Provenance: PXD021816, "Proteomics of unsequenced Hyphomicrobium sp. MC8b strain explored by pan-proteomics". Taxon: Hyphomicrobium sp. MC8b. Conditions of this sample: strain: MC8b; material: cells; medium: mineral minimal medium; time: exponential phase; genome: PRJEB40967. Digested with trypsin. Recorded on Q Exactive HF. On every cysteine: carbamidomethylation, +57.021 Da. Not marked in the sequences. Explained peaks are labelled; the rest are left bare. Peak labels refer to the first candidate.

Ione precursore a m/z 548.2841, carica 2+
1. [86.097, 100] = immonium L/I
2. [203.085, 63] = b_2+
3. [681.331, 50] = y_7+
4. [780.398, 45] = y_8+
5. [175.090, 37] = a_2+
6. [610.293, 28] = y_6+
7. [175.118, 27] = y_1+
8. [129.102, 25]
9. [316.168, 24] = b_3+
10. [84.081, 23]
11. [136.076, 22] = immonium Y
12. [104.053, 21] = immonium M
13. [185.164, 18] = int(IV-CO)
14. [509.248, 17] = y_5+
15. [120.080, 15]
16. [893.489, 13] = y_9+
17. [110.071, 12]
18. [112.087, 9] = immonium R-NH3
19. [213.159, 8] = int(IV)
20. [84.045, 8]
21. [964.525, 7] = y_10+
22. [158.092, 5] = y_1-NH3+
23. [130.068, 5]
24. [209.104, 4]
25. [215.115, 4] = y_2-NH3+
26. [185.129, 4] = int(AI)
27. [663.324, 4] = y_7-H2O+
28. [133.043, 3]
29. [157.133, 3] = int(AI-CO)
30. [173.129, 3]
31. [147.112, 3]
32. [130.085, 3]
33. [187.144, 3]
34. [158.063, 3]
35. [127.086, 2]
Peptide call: MAIVATGGYGR (high, 99%)
Modified residues: none
Error: -0.6 ppm
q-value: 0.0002
Order taken from the database: G7-G10